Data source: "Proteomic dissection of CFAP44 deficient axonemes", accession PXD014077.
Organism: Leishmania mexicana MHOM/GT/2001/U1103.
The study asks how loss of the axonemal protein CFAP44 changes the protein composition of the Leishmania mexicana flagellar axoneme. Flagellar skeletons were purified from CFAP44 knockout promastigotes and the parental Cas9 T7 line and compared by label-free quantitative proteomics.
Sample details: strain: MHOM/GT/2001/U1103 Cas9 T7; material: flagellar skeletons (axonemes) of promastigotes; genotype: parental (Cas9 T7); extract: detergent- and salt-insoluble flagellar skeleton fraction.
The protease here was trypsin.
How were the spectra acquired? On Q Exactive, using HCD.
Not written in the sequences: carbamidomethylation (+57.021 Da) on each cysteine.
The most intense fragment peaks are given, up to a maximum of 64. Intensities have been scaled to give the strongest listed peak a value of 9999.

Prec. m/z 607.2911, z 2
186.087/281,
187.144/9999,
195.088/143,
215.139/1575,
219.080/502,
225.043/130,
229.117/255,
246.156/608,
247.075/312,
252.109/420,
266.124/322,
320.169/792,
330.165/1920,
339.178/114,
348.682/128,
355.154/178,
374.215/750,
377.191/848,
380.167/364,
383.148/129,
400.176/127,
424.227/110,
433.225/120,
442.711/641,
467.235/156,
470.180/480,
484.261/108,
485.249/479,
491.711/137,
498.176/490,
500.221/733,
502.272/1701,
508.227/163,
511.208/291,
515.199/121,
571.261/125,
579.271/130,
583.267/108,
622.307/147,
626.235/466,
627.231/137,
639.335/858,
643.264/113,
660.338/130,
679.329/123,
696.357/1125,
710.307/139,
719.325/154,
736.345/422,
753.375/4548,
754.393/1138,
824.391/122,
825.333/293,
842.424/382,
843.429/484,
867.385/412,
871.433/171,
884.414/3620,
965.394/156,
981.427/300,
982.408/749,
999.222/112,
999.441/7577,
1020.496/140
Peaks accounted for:
* 246.156 = y2+
* 374.215 = y3+
* 502.272 = y4+
* 639.335 = y5+
* 320.169 = y5++
* 696.357 = y6+
* 348.682 = y6++
* 753.375 = y7+
* 377.191 = y7++
* 884.414 = y8+
* 442.711 = y8++
* 999.441 = y9+
* 500.221 = y9++
* 215.139 = b2+
* 330.165 = b3+
* 484.261 = y4-H2O+
* 485.249 = y4-NH3+
* 622.307 = y5-NH3+
* 679.329 = y6-NH3+
* 736.345 = y7-NH3+
* 867.385 = y8-NH3+
* 981.427 = y9-H2O+
* 982.408 = y9-NH3+
* 491.711 = y9-NH3++
* 187.144 = a2+
* 195.088 = internal GH
* 219.080 = internal DM-CO
* 229.117 = internal ID
* 247.075 = internal DM
* 252.109 = internal GGH
* 266.124 = internal HQ
* 380.167 = internal GGHQ
* 383.148 = internal MGGH
Interpretation: TIDMGGHQQAR 99%
Modified residues: none; Precursor error: +0.6 ppm; Share of listed intensity explained: 85%; Backbone bonds with an ion: 8 of 10; From protein: Small GTP-binding protein (LMXM_05_0030, E9AKA7); Protein's organism: Leishmania mexicana